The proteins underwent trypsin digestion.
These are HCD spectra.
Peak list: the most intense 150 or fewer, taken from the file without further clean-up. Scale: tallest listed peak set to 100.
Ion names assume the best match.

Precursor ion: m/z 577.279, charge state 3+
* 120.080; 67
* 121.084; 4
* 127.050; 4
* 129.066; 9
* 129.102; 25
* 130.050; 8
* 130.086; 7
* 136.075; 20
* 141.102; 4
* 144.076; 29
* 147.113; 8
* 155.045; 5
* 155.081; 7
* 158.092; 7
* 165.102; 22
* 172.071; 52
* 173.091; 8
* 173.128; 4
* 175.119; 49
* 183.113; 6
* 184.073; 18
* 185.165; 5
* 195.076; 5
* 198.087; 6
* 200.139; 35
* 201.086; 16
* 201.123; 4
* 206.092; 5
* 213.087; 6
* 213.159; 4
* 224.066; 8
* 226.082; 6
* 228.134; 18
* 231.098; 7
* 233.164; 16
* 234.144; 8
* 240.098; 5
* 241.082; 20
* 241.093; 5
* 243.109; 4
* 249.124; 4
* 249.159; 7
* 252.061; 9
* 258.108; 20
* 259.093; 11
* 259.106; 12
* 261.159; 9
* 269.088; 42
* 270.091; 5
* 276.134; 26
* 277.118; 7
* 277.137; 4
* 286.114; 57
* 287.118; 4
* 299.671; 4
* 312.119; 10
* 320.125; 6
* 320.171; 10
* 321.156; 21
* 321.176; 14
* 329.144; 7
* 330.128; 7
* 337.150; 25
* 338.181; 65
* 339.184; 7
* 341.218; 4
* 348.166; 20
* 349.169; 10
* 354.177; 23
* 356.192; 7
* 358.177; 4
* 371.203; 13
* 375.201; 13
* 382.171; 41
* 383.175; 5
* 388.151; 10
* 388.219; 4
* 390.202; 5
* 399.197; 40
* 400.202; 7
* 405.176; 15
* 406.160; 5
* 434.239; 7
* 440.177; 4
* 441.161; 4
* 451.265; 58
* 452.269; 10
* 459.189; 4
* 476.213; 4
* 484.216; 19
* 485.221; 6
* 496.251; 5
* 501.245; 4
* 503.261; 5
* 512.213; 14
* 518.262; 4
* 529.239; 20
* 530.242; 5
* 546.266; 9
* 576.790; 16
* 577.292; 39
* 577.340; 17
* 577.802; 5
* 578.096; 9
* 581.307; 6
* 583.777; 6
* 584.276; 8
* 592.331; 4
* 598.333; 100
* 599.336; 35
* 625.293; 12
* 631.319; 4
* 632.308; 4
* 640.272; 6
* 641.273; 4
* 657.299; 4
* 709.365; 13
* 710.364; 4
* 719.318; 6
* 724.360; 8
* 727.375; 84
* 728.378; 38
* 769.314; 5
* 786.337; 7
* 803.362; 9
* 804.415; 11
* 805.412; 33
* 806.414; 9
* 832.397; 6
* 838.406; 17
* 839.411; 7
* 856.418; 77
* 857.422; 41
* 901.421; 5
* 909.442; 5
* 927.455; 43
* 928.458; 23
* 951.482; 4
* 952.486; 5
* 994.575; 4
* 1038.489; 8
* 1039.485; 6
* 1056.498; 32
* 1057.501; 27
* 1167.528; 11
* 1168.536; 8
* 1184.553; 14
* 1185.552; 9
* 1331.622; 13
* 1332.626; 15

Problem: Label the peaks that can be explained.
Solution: 175.119 y(1); 338.181 y(2); 451.265 y(3); 598.333 y(4); 299.671 y(4)^2; 727.375 y(5); 856.418 y(6); 927.455 y(7); 1056.498 y(8); 1184.553 y(9); 1331.622 y(10); 172.071 b(1); 286.114 b(2); 399.197 b(3); 546.266 b(4); 803.362 b(6); 158.092 y(1)-NH3; 320.171 y(2)-H2O; 321.156 y(2)-NH3; 434.239 y(3)-NH3; 581.307 y(4)-NH3; 709.365 y(5)-H2O; 838.406 y(6)-H2O; 909.442 y(7)-H2O; 1038.489 y(8)-H2O; 1167.528 y(9)-NH3; 583.777 y(9)-H2O^2; 269.088 b(2)-NH3; 382.171 b(3)-NH3; 529.239 b(4)-NH3; 657.299 b(5)-NH3; 786.337 b(6)-NH3; 144.076 a(1); 371.203 a(3); 173.091 internal EA-CO; 200.139 internal NL-CO; 201.086 internal EA; 228.134 internal NL; 231.098 internal EE-CO; 233.164 internal LF-CO; 240.098 internal QE-H2O; 241.082 internal EE-H2O; 249.124 internal EF-CO; 258.108 internal QE; 259.093 internal EE; 259.106 internal EF-H2O; 261.159 internal LF; 276.134 internal FQ; 277.118 internal EF; 312.119 internal EAE-H2O; 329.144 internal QEA; 330.128 internal EAE; 375.201 internal NLF; 388.151 internal EEF-H2O; 390.202 internal EFL; 405.176 internal FQE; 406.160 internal EEF; 476.213 internal FQEA; 503.261 internal NLFQ; 518.262 internal LFQE; 120.080 imm. F; 136.075 imm. Y; 121.084 imm. F 13C; 270.091 b(2)-NH3 13C; 277.137 internal FQ 13C; 287.118 b(2) 13C; 339.184 y(2) 13C; 383.175 b(3)-NH3 13C; 400.202 b(3) 13C; 452.269 y(3) 13C; 530.242 b(4)-NH3 13C; 584.276 y(9)-H2O^2 13C; 599.336 y(4) 13C; 710.364 y(5)-H2O 13C; 728.378 y(5) 13C; 839.411 y(6)-H2O 13C; 857.422 y(6) 13C; 928.458 y(7) 13C; 1039.485 y(8)-H2O 13C; 1057.501 y(8) 13C; 1168.536 y(9)-NH3 13C; 1185.552 y(9) 13C; 1332.626 y(10) 13C

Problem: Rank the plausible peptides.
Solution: (+43.01)-QNLFQEAEEFLYR, 0.99

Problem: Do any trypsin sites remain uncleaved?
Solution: Missed cleavages: none.

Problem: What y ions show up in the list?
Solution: y1, y2, y3, y4, y5, y6, y7, y8, y9 and y10.